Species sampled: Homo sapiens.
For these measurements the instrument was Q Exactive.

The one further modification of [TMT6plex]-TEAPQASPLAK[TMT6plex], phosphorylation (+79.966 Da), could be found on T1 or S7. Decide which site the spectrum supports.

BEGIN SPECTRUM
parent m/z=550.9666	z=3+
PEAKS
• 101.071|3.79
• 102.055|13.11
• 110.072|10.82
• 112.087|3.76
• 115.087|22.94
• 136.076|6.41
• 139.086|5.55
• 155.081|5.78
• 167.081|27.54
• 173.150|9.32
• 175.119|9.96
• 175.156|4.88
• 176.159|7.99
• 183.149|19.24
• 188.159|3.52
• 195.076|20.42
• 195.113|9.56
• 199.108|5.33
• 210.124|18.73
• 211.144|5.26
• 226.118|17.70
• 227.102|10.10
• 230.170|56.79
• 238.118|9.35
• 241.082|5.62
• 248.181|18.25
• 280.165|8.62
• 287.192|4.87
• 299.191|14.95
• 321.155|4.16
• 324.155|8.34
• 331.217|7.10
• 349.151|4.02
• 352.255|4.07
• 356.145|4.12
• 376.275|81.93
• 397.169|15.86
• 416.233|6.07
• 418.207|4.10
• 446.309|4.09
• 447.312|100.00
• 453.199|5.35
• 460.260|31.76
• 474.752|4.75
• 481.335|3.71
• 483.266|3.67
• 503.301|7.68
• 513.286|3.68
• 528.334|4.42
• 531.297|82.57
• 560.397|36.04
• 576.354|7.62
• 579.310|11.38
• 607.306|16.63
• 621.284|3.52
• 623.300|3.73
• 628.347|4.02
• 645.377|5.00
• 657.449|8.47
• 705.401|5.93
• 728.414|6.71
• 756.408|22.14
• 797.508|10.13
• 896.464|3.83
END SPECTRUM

site: S7 | peptide: [TMT6plex]-TEAPQAS[Phospho]PLAK[TMT6plex]. S7 accounts for b2 at 460.260, b3 at 531.297 and b5 at 756.408, which T1 cannot do.

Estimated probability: 0.99
Peak assignments: 101.07: imm Q; 102.06: imm E; 183.15: int(PL-CO); 211.14: int(PL); 226.12: int(PQ); 230.17: whole tag; 331.22: b1; 376.28: y1; 447.31: y2; 460.26: b2; 503.30: a3; 513.29: b3-H2O; 531.30: b3; 560.40: y3; 628.35: b4; 657.45: y4; 728.41: a5; 756.41: b5; 797.51: y6-H3PO4; 896.46: b7-H3PO4